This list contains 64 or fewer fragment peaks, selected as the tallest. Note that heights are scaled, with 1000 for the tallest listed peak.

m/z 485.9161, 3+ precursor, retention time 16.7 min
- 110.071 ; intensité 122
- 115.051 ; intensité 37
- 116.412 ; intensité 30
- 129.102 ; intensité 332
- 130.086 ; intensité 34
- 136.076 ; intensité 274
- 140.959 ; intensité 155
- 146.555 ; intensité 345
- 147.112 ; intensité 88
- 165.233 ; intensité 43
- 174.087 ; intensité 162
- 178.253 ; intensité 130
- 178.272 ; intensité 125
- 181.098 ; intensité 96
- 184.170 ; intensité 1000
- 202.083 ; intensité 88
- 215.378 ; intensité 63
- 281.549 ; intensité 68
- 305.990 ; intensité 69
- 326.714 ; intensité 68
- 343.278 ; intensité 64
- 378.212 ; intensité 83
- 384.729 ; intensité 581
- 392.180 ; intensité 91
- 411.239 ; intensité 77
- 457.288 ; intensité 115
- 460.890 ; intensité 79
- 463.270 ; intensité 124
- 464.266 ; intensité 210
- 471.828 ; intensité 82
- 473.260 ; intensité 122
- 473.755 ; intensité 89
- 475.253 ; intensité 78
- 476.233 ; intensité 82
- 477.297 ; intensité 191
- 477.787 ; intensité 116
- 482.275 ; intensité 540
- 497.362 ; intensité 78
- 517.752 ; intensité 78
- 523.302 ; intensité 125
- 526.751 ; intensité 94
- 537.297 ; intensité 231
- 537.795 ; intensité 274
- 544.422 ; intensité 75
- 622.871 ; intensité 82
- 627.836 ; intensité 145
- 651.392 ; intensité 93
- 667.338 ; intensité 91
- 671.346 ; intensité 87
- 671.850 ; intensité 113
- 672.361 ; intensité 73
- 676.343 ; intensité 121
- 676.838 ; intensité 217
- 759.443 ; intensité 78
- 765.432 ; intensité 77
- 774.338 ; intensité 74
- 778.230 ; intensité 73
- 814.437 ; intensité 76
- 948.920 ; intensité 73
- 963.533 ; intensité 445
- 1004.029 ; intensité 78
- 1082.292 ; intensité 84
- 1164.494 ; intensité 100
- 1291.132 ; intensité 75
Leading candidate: NSYQPTNKGRYK
Est. probability: 99%
Modifications: none
Elemental formula: C63H98N20O20
Calculated mass: 1454.7266 Da
Mass error: -0.1 ppm
Matched intensity: 36%
Protein: Probable ATP-dependent RNA helicase DDX46 (DDX46, Q7L014)
Position in protein: 1018-1029
Protein's organism: Homo sapiens
Order not fixed by the main ion series: Y3-Q4, P5-T6, G9-Y11
Fragment assignments:
129.102	y1-H2O
130.086	y1-NH3
136.076	imm(Y)
147.112	y1
174.087	a2
202.083	b2
473.260	y8-H2O²⁺
473.755	y8-NH3²⁺
482.275	y8²⁺
523.302	y4
537.297	y9-H2O²⁺
537.795	y9-NH3²⁺
627.836	y10²⁺
651.392	y5
671.346	y11²⁺
671.850	y11²⁺ 13C
765.432	y6
963.533	y8

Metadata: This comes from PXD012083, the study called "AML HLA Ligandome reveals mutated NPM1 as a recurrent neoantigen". Derived from Homo sapiens. The sample: clinical group: acute myeloid leukemia; extract: HLA-bound peptides (immunoprecipitation). The experiment did not involve protease digestion of the sample. Spectra were acquired by HCD fragmentation.